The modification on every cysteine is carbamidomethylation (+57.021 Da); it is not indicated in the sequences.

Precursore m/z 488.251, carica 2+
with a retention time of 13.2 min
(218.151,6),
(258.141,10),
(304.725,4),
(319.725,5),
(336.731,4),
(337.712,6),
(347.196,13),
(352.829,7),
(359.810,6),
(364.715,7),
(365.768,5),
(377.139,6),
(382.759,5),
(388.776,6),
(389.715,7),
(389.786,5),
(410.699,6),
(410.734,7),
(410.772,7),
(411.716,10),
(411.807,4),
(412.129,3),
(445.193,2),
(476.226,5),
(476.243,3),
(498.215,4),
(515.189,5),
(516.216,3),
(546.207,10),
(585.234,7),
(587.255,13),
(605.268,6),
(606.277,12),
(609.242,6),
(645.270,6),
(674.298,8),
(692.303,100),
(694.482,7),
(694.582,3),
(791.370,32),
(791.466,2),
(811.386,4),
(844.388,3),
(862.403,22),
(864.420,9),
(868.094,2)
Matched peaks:
y2 +AK: 218.151
y3 +E: 347.196
y4 +E: 476.243
y5 +E: 605.268
y6 +S: 692.303
y7 +V: 791.370
y8 +A: 862.403
y5-H2O: 587.255
y6-H2O: 674.298
y8-H2O: 844.388
b8-H2O: 811.386
internal-AVS: 258.141
Ranked matches:
- LAVSEEEAK, probability 0.99
Modified residues: none | Molecular formula: C41H70N10O17 | Matched intensity: 53% | Bond coverage: 7 of 8 | Neutral mass: 974.487 Da

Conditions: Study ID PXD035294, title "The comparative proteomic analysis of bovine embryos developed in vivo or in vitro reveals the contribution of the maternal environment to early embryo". The sample comes from Bos taurus. Proteins were digested with trypsin. Instrument used: timsTOF.